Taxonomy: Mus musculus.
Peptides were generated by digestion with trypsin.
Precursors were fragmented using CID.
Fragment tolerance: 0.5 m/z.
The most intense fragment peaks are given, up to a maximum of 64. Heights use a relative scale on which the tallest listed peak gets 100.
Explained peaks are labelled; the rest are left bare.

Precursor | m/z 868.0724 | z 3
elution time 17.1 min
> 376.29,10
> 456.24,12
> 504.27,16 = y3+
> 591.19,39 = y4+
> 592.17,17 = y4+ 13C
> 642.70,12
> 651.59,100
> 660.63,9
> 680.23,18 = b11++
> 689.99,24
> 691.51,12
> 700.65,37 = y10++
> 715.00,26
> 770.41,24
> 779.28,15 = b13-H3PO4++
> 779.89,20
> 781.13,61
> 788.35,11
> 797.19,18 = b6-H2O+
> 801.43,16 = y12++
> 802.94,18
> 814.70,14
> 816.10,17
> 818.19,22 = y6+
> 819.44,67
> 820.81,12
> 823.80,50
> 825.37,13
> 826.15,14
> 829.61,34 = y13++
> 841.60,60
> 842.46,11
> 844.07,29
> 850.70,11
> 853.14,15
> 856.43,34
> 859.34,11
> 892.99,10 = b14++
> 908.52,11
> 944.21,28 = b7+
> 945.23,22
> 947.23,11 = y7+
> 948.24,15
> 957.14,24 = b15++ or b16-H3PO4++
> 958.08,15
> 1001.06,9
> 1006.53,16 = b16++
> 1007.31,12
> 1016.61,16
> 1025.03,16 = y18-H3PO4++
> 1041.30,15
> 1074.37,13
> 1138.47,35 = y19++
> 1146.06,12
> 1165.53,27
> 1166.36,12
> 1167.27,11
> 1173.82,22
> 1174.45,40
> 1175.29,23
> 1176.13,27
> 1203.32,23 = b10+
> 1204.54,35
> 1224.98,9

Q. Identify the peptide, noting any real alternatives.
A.
* (+229.16)-PESNSAEGSDRS(+79.97)EEQVSGAK(+229.16) (90%)
* (+229.16)-PESNSAEGS(+79.97)DRSEEQVSGAK(+229.16) (5%)
Positional isomers that this scan does not fully resolve.

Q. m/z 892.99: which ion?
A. The signal at m/z 892.99 corresponds to b14++, namely the first 14 residues (PESNSAEGSDRSEE), charge 2+.

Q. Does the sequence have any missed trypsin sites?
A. Count: 1. Location: after R11.